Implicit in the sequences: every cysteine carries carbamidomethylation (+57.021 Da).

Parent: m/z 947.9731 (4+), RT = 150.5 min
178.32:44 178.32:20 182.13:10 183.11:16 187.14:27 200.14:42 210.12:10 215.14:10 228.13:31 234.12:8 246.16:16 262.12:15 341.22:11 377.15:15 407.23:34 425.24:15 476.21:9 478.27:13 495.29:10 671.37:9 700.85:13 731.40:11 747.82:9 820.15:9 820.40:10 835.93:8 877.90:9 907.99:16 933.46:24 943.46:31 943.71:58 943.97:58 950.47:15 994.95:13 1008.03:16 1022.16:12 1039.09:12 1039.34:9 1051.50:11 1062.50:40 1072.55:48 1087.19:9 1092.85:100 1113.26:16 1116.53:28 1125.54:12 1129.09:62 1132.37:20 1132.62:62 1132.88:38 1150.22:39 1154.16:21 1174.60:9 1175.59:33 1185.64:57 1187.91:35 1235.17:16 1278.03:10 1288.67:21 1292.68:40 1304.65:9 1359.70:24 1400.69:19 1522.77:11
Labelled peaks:
mz,ion
246.16,y2
731.40,y6
933.46,y8
1062.50,y9
1175.59,y10
1288.67,y11
1359.70,y12
1522.77,y13
1022.16,y27+++
1092.85,y29+++
1116.53,y30+++
1150.22,y31+++
1187.91,y32+++
228.13,b2
341.22,b3
210.12,b2-H2O
425.24,b4-NH3
495.29,b5-H2O
1051.50,b20-H2O++
200.14,a2
943.46,precursor-H2O++++
943.71,precursor-NH3++++
187.14,internal-LT-CO
215.14,internal-LT
943.97,precursor-NH3++++ 13C
Putative peptide: QVLTAPDTDASYRVDDSTALFYALLESDKVEEAR (prob. 90%)
Mods: none; Formula: C165H258N42O60; Precursor mass error: +5.4 ppm; Intensity explained: 47%; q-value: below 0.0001; Residues whose order the peaks leave open: Q1-V2, P6-D7, T8-F21, S27-D28, K29-E32, A33-R34

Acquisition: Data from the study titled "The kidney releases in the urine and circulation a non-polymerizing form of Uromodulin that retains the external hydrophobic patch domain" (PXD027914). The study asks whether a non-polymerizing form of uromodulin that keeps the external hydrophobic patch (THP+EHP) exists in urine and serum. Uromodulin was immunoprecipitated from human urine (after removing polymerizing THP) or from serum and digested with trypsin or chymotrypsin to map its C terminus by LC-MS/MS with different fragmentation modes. The sample: organism: Homo sapiens; method: Orbitrap Fusion Lumos, trypsin digest, EThcD. Proteolysis: trypsin. Peptide fragmentation: HCD.